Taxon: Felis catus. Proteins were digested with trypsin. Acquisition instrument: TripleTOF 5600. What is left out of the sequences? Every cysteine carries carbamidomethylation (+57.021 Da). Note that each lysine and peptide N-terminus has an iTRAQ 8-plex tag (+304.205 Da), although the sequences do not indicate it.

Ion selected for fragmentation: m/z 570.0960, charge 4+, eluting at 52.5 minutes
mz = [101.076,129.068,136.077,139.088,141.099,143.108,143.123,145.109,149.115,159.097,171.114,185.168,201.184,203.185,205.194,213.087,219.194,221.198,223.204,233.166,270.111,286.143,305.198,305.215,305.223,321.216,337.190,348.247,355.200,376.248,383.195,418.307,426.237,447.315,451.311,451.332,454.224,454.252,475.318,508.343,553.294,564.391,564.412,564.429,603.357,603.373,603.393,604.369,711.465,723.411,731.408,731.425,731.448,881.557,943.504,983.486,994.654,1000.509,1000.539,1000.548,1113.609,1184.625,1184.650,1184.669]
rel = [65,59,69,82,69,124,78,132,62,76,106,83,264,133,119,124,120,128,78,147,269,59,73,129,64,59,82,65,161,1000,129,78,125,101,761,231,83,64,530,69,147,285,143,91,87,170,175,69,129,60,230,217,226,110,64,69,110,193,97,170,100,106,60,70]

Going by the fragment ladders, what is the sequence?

The precursor sits at m/z 570.0960 with charge 4+, so the neutral mass is 2276.355 Da.

y ions, from the C-terminus, starting at water plus a proton (19.018):
y1 451.311: +432.293 = K(+304.21)
y2 564.412: +113.101 = L/I
y3 711.465: +147.053 = F
y5 881.557: +170.092 = a gap (could be A + V, or G + L/I, in either order)
y6 994.654: +113.097 = L/I
Last y ion to whole peptide (MH+): 1282.71 = an open gap

b series, N-terminal end first, starting from the mass of a proton (1.007):
b1 376.248: +375.241 = A with the terminal +304.21
b2 475.318: +99.070 = V
b3 603.373: +128.055 = Q
b4 731.425: +128.052 = Q
b6 943.504: +212.079 = a gap (could be D + P, in either order)
b7 1000.539: +57.035 = G
b8 1113.609: +113.070 = L/I
b9 1184.650: +71.041 = A

The complement of y 994.654 lies 99.07 from b 1184.650: V

These singly charged ions give only part of the sequence: AVQQ<212.079>GLAVL<170.092>FLK. L stands for leucine or isoleucine, which have the same mass.

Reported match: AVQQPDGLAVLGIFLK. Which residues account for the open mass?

- PD: calculated 212.080, observed 212.079
- GI: calculated 170.106, observed 170.092
Peptide mass: 2276.372 Da (calculated).

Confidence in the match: almost certain, 99%
What each peak is:
451.311: y1
564.412: y2
711.465: y3
881.557: y5
994.654: y6
376.248: b1
475.318: b2
603.373: b3
731.425: b4
943.504: b6
1000.539: b7
1113.609: b8
1184.650: b9
983.486: b7-NH3
348.247: a1
447.315: a2
454.224: internal PDGLA
553.294: internal PDGLAV